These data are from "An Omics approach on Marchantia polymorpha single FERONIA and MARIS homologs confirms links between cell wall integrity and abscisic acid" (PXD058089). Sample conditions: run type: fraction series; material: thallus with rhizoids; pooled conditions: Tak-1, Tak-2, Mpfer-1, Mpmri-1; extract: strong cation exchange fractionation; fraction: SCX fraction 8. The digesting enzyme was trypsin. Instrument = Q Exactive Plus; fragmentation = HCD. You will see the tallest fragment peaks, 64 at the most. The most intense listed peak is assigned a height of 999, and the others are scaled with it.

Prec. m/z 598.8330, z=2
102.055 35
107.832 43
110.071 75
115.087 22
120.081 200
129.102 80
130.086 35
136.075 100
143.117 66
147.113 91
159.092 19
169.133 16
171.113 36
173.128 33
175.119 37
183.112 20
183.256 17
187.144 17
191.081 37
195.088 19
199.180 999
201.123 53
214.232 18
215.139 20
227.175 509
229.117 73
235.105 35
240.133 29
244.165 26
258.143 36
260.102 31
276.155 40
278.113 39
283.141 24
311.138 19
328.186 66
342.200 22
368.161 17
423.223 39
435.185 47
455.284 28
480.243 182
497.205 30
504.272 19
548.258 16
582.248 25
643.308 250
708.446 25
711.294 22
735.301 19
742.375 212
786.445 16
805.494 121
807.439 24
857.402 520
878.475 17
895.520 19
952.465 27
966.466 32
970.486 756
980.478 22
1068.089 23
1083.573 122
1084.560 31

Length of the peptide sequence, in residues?
The peptide is 10 residues long.

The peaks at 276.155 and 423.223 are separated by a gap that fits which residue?
For a gap of 147.068, the match is phenylalanine (F), with residue mass 147.068.

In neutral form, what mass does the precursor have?
Result 1195.651 Da; calc: (m/z − 1.00728) × 2.

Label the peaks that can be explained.
- a2, 199.180
- y8, 970.486
- y7, 857.402
- b2, 227.175
- y5, 643.308
- y6, 742.375
- imm. F, 120.081
- y4, 480.243
- y9, 1083.573
- imm. Y, 136.075
- y1, 147.113
- y1-H2O, 129.102
- internal ID, 229.117
- internal IDV, 328.186
- internal ID-CO, 201.123
- internal DVYG, 435.185
- y2, 276.155
- y3, 423.223
- y2-H2O, 258.143
- y1-NH3, 130.086
- imm. E, 102.055
- internal YGFE, 497.205
- b4, 455.284
- internal LID, 342.200
- internal YGF, 368.161

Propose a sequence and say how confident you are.
LLIDVYGFEK, probability 0.99